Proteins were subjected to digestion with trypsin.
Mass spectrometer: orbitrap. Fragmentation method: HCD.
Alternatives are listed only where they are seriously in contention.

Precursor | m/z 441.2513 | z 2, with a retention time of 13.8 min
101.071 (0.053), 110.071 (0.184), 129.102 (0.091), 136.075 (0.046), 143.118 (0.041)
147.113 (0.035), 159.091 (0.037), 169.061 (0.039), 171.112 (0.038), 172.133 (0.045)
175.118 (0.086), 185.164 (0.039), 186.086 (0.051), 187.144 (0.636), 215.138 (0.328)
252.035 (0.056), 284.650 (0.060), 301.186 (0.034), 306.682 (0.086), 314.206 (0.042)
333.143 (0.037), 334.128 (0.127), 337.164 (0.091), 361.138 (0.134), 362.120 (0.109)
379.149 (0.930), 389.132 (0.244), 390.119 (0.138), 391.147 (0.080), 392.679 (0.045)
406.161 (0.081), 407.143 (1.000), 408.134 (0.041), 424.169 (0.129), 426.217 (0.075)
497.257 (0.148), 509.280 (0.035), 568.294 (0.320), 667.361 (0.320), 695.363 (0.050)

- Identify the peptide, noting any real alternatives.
  TLVAAGHGR
Reliability: 99%
Alternative assignments: none in contention

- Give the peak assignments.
  175.118 -> y1; 426.217 -> y4; 497.257 -> y5; 568.294 -> y6; 284.650 -> y6++; 667.361 -> y7; 215.138 -> b2; 314.206 -> b3; 187.144 -> a2; 110.071 -> Imm-H

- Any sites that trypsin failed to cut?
  Count: 0.

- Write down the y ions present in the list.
  y1, y4, y5, y6 and y7.

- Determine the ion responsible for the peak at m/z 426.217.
  Peak m/z 426.217 -> y4: the last 4 residues (GHGR), charge 1+.

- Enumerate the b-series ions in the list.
  b2 and b3.